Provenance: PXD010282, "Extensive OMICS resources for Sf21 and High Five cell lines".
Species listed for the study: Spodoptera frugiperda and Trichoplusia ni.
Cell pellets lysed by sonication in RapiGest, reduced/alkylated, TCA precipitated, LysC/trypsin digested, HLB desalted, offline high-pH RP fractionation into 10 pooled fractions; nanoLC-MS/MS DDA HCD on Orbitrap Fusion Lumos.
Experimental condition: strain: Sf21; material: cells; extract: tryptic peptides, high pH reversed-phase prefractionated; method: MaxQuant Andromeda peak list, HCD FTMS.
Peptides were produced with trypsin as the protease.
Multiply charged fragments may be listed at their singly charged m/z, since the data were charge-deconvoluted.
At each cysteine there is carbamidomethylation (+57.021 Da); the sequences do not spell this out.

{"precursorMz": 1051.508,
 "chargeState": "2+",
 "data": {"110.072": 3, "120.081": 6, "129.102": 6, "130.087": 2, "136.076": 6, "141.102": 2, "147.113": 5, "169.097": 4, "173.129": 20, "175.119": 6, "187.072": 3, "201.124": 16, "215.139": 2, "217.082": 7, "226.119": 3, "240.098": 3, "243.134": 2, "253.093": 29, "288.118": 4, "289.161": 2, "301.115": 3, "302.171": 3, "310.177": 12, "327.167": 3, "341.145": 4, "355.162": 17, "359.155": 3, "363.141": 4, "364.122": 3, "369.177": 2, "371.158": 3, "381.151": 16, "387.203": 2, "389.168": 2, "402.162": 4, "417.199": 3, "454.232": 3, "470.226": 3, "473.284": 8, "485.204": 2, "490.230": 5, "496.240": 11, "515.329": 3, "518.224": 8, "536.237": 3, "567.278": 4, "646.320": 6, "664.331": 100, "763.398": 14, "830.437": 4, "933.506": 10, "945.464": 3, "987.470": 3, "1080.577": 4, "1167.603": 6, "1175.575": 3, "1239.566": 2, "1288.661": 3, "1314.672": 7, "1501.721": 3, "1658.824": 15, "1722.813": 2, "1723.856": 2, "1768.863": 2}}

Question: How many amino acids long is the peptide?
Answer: Residues: 20.

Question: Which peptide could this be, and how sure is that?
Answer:
- TVTDANGEFSFGLVPAGEYK [near certain]

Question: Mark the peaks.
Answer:
- 664.331: y6
- 173.129: a2
- 355.162: PAGE internal
- 201.124: b2
- 763.398: y7
- 310.177: y2
- 496.240: y4
- 933.506: y9
- 518.224: PAGEY internal
- 217.082: TD internal
- 1314.672: y12
- 129.102: y1-H2O
- 1167.603: y11
- 136.076: Imm-Y
- 646.320: y6-H2O
- 120.081: Imm-F
- 147.113: y1
- 169.097: PA internal
- 288.118: TDA internal
- 567.278: y5
- 1080.577: y10
- 402.162: TDAN internal
- 187.072: DA internal
- 301.115: DAN internal
- 226.119: PAG internal
- 470.226: b5-H2O
- 417.199: b4
- 302.171: b3
- 141.102: PA-CO internal
- 130.087: y1-NH3